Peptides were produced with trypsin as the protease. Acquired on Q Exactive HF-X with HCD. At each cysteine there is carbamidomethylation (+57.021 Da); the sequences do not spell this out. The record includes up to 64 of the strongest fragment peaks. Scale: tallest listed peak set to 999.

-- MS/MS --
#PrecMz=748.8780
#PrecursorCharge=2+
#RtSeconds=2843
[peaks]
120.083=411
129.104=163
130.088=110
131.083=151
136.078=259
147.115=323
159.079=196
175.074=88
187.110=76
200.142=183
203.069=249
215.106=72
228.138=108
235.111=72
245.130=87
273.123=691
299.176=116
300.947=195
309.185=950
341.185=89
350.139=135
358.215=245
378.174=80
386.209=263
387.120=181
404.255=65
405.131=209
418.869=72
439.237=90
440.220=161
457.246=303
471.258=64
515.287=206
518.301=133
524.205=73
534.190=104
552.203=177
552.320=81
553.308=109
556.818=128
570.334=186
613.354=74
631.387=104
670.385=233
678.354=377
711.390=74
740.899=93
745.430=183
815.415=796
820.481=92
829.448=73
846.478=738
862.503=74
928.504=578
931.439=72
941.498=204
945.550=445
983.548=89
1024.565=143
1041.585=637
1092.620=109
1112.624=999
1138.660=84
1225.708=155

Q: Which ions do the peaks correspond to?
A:
* 147.115 = y1
* 404.255 = y4
* 518.301 = y5
* 631.387 = y6
* 745.430 = y7
* 846.478 = y8
* 945.550 = y9
* 1092.620 = y10
* 203.069 = b2
* 405.131 = b4
* 552.203 = b5
* 129.104 = y1-H2O
* 130.088 = y1-NH3
* 829.448 = y8-NH3
* 387.120 = b4-H2O
* 534.190 = b5-H2O
* 175.074 = a2
* 524.205 = a5
* 273.123 = int(NSA)
* 350.139 = int(SDF)
* 386.209 = int(LNSA)
* 120.083 = Imm-F

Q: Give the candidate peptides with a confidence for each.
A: SDSDFVTNLNSAVK
Chance of being right: 99%

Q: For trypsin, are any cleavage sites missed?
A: Zero missed sites.

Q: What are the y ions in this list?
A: y1, y4, y5, y6, y7, y8, y9 and y10.